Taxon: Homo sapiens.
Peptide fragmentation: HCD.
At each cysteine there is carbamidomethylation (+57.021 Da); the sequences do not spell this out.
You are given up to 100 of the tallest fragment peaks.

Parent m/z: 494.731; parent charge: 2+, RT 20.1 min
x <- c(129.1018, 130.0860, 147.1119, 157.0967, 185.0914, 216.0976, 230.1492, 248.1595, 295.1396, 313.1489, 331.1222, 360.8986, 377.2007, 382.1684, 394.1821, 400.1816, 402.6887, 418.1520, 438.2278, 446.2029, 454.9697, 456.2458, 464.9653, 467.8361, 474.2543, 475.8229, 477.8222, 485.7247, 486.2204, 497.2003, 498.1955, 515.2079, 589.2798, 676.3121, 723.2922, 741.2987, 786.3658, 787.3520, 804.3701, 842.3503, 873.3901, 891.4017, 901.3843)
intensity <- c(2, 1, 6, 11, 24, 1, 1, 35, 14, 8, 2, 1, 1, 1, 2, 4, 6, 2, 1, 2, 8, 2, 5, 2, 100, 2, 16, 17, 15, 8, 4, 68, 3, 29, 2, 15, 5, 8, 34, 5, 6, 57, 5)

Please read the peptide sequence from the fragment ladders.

A precursor at m/z 494.731 with charge 2+ means a neutral mass of 987.447 Da.

y series, read from the C-terminus, starting from water plus a proton (19.018):
y1 147.1119: +128.0941 = K
y2 248.1595: +101.0476 = T
y3 377.2007: +129.0412 = E
y4 474.2543: +97.0536 = P
y5 589.2798: +115.0255 = D
y6 676.3121: +87.0323 = S
y7 804.3701: +128.0580 = Q
y8 891.4017: +87.0316 = S
Difference between MH+ and the last y ion: 97.05 = P

b-ion series, N-terminus onward, starting at 1.007 (a proton):
b2 185.0914: +184.0841 = possibly P + S
b3 313.1489: +128.0575 = Q
b4 400.1816: +87.0327 = S
b5 515.2079: +115.0263 = D
b7 741.2987: +226.0908 = possibly E + P
b8 842.3503: +101.0516 = T
Step from the last b ion to MH+ less water: 128.09 = K

The matching peptide is PSQSDPETK; 987.451 Da is its calculated mass.

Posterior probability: 99%
Peak labels:
m/z 147.1119: y1+ +K
m/z 248.1595: y2+ +T
m/z 377.2007: y3+ +E
m/z 474.2543: y4+ +P
m/z 589.2798: y5+ +D
m/z 676.3121: y6+ +S
m/z 804.3701: y7+ +Q
m/z 402.6887: y7++
m/z 891.4017: y8+ +S
m/z 446.2029: y8++
m/z 185.0914: b2+ +PS
m/z 313.1489: b3+ +Q
m/z 400.1816: b4+ +S
m/z 515.2079: b5+ +D
m/z 741.2987: b7+ +PE
m/z 842.3503: b8+ +T
m/z 129.1018: y1-H2O+
m/z 130.0860: y1-NH3+
m/z 230.1492: y2-H2O+
m/z 456.2458: y4-H2O+
m/z 786.3658: y7-H2O+
m/z 873.3901: y8-H2O+
m/z 382.1684: b4-H2O+
m/z 497.2003: b5-H2O+
m/z 723.2922: b7-H2O+
m/z 157.0967: a2+
m/z 485.7247: precursor-H2O++
m/z 486.2204: precursor-NH3++
m/z 216.0976: SQ internal
m/z 331.1222: QSD internal
m/z 418.1520: SQSD internal